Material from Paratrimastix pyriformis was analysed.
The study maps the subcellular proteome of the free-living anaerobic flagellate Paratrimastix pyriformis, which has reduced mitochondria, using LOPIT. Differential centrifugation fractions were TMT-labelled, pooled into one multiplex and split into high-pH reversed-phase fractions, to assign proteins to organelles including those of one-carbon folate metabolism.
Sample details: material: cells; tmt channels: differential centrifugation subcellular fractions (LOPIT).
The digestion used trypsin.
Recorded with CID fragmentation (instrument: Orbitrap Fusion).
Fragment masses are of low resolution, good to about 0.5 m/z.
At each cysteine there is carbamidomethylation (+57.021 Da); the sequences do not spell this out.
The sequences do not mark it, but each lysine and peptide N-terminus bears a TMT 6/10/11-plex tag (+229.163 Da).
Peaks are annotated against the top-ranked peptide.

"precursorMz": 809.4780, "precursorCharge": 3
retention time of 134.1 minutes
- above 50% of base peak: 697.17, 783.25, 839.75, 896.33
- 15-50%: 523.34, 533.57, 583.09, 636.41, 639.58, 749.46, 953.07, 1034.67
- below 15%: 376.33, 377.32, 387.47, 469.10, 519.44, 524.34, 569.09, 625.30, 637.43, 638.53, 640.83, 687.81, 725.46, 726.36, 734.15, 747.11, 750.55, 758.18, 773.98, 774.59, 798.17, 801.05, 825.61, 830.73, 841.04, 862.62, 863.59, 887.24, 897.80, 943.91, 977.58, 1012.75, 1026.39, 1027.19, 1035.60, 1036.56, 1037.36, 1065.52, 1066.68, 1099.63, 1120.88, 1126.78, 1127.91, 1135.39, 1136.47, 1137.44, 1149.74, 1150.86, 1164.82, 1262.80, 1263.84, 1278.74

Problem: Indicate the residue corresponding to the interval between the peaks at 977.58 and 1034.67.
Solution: For a gap of 57.09, the match is glycine (G), with residue mass 57.02.

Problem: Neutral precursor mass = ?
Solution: M = (m/z − 1.00728) × 3 = 2425.412 Da.

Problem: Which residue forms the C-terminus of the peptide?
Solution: Lysine [K].

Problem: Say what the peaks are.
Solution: y1 +K (376.33), y2 +F (523.34), y3 +L (636.41), y4 +L (749.46), y5 +I (862.62), y6 +D (977.58), y7 +G (1034.67), y8 +D (1149.74), y9 +L (1262.80), b3++ +GKE (387.47), b5++ +YE (533.57), b6++ +V (583.09), b7++ +L (639.58), b8++ +D (697.17), b9++ +G (725.46), b10++ +D (783.25), b11++ +I (839.75), b12++ +L (896.33), b14++ +LF (1026.39), b12-H2O++ (887.24), y1 iso1 (377.32), y2 iso1 (524.34), y3 iso1 (637.43), y4 iso1 (750.55), y5 iso1 (863.59), y7 iso1 (1035.60), y8 iso1 (1150.86), y9 iso1 (1263.84)

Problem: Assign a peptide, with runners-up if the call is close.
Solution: GKEYEVLDGDILLFK
ID confidence: near certain

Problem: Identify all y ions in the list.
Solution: y1, y2, y3, y4, y5, y6, y7, y8 and y9.